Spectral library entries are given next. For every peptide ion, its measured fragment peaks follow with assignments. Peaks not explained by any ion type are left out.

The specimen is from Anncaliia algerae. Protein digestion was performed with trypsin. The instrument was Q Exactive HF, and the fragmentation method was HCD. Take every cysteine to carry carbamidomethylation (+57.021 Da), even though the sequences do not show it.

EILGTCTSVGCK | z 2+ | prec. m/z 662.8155
<215.1390, 999> <a2>;
<225.1226, 99> <b2-H2O>;
<243.1348, 442> <b2>;
<364.1658, 361> <y3>;
<463.2368, 168> <y4>;
<550.2723, 161> <y5>;
<651.3121, 173> <y6>;
<811.3557, 181> <y7>;
<912.3890, 159> <y8>;
<969.4146, 544> <y9>;
<1082.4934, 206> <y10>
P(correct): 99%